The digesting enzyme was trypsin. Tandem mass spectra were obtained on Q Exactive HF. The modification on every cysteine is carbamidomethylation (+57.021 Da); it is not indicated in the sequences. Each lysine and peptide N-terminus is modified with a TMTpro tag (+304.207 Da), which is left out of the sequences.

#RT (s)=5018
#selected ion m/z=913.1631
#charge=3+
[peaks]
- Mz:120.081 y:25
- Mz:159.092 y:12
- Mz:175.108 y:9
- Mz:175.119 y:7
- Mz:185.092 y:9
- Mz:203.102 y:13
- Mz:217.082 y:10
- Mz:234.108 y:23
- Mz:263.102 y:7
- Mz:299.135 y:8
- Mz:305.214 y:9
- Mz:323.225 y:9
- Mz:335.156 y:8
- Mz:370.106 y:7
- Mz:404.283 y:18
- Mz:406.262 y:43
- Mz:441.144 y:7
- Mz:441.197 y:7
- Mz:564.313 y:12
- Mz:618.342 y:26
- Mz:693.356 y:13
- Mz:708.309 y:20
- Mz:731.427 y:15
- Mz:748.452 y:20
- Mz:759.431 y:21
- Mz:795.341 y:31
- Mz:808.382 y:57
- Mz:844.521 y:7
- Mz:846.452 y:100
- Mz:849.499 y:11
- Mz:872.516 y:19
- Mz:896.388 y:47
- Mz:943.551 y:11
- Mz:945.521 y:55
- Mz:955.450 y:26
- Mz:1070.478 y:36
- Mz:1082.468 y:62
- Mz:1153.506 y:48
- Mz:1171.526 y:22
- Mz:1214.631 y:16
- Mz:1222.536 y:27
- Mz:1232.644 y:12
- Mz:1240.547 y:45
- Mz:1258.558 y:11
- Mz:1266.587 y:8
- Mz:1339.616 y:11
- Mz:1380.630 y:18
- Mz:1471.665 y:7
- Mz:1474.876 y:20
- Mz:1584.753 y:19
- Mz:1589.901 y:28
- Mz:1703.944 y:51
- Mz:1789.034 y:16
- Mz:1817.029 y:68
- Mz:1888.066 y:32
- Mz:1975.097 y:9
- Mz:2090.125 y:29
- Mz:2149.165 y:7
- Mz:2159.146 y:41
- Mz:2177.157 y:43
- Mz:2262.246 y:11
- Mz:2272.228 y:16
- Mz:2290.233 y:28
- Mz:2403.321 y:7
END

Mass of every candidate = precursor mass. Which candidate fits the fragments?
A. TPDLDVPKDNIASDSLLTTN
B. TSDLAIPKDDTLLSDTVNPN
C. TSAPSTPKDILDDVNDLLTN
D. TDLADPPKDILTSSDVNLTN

Candidate A. b and y ions matched: 17 for A, 1 for B, 2 for C and 2 for D.

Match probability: 99%
Fragment assignments: internal-TT-28 at 175.108, internal-TT-18 at 185.092, internal-TT at 203.102, y2-17 at 217.082, y2 at 234.108, whole tag at 305.214, y3 at 335.156, b1 at 406.262, internal-PDLD at 441.197, b3 at 618.342, b4 at 731.427, internal-PKDN at 759.431, b5 at 846.452, internal-PKDNI at 872.516, internal-PKDNIA at 943.551, b6 at 945.521, b8 at 1474.876, b9 at 1589.901, b10 at 1703.944, a11 at 1789.034, b11 at 1817.029, b12 at 1888.066, b13 at 1975.097, b14 at 2090.125, a15 at 2149.165, b15-18 at 2159.146, b15 at 2177.157, a16 at 2262.246, b16-18 at 2272.228, b16 at 2290.233, b17 at 2403.321